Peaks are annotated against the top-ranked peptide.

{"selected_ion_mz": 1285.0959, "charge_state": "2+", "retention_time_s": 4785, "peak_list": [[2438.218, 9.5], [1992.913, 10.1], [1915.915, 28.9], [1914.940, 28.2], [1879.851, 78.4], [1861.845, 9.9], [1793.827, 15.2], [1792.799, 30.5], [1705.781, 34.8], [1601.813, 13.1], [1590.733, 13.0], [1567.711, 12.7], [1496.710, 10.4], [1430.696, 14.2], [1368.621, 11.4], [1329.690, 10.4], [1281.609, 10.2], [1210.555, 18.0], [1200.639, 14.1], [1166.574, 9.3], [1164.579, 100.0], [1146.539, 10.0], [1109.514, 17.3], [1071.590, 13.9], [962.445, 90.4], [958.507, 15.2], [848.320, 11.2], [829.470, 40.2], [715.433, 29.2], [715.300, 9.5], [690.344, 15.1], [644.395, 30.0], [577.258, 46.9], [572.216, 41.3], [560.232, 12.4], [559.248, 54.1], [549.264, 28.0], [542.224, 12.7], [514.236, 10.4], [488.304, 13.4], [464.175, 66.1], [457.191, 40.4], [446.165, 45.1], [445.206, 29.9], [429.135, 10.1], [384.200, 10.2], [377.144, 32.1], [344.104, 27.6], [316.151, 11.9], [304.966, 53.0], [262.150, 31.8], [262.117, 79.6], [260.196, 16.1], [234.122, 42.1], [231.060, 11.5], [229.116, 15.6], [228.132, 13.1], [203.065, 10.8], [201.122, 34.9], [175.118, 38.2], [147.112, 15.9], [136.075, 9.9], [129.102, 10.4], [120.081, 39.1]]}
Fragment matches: 147.11 [y1 +K], 260.20 [y2 +L], 488.30 [y4 +EV], 644.40 [y6 +GV], 715.43 [y7 +A], 829.47 [y8 +N], 958.51 [y9 +E], 1071.59 [y10 +L], 1200.64 [y11 +E], 1329.69 [y12 +E], 1705.78 [y15 +N[Deamidated]C[Carbamidomethyl]T], 1792.80 [y16 +S], 1879.85 [y17 +S], 1992.91 [y18 +I], 262.12 [b2 +NF], 377.14 [b3 +D], 464.18 [b4 +S], 577.26 [b5 +L], 690.34 [b6 +I], 129.10 [y1-18], 1861.85 [y17-18], 446.17 [b4-18], 559.25 [b5-18], 560.23 [b5-17], 234.12 [a2], 549.26 [a5], 201.12 [internal SL], 203.07 [internal DS], 228.13 [internal AGV], 229.12 [internal VE], 316.15 [internal DSL], 120.08 [imm. F]
Candidate: NFDSLISSN[Deamidated]C[Carbamidomethyl]TEELENAGVEVLK
Posterior probability: 0.95
Other possibilities: none
Modified residues: deamidation on N9 and carbamidomethylation on C10; Monoisotopic mass: 2568.1901 Da; Error: -5.0 ppm; Protein's organism: Mus musculus; Order not shown by the fragments: N1-F2, N9-T11, G18-V19, E20-V21

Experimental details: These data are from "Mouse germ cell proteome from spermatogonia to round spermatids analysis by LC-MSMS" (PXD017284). The sample originates from Mus musculus. Conditions of this sample: material: male germ cells; fraction: fraction 1. For digestion, trypsin was used. For these measurements the instrument was Q Exactive HF and fragmentation was done by HCD.